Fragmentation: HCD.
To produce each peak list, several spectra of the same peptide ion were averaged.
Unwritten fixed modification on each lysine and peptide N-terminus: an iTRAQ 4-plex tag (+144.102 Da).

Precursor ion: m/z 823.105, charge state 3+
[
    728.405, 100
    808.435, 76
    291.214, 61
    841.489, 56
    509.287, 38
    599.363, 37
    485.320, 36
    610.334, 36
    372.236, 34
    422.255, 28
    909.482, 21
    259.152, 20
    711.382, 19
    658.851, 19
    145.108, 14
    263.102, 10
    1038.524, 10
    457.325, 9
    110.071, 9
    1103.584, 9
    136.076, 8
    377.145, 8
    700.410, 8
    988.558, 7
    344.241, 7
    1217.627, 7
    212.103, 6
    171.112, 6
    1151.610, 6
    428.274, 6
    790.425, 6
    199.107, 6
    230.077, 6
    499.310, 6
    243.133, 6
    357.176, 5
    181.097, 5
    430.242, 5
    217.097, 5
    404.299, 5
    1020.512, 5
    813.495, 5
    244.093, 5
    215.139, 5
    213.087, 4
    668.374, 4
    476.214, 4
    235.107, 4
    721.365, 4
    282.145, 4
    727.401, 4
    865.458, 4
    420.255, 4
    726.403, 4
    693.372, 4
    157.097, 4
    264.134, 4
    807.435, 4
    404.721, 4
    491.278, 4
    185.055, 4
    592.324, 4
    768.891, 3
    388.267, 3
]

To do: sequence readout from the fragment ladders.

The precursor is at m/z 823.105, its charge is 3+, and its neutral mass is 2466.293 Da.

y ions: C-terminus first, starting mass water plus a proton (19.018):
y1 291.214: +272.196 = K(+144.10)
y2 422.255: +131.041 = M
y3 509.287: +87.032 = S
y4 610.334: +101.047 = T
y5 711.382: +101.048 = T
y6 808.435: +97.053 = P
y7 909.482: +101.047 = T
y8 1038.524: +129.042 = E
y9 1151.610: +113.086 = L/I
Gap between the last y ion and the whole peptide (MH+): 1315.69 = an unread stretch

The b ladder begins at 1.007 (a proton) and is read from the N-terminus:
b1 259.152: +258.145 = N with the terminal +144.10
b2 372.236: +113.084 = L/I
b3 485.320: +113.084 = L/I
b4 599.363: +114.043 = N
b5 728.405: +129.042 = E
b6 841.489: +113.084 = L/I
b7 988.558: +147.069 = F
b8 1103.584: +115.026 = D
b9 1217.627: +114.043 = N

b 1217.627 plus y 1151.610 differs from the neutral mass plus two protons by 99.07 = V

The matched sequence, NIINEIFDNVLETPTTSMK, has a theoretical mass of 2466.292 Da. These steps cannot tell L from I.

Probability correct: 99%
Labelled peaks: 145.108 (whole tag); 171.112 (internal TP-28); 181.097 (internal TP-18); 199.107 (internal TP); 215.139 (internal EI-28); 230.077 (internal DN); 235.107 (internal FD-28); 243.133 (internal EI); 244.093 (internal NE); 259.152 (b1); 263.102 (internal FD); 291.214 (y1); 344.241 (a2); 357.176 (internal INE); 372.236 (b2); 377.145 (internal FDN); 404.721 (y6^2+); 422.255 (y2); 457.325 (a3); 476.214 (internal FDNV); 485.320 (b3); 491.278 (y3-18); 509.287 (y3); 592.324 (y4-18); 599.363 (b4); 610.334 (y4); 693.372 (y5-18); 700.410 (a5); 711.382 (y5); 728.405 (b5); 790.425 (y6-18); 808.435 (y6); 813.495 (a6); 841.489 (b6); 909.482 (y7); 988.558 (b7); 1020.512 (y8-18); 1038.524 (y8); 1103.584 (b8); 1151.610 (y9); 1217.627 (b9)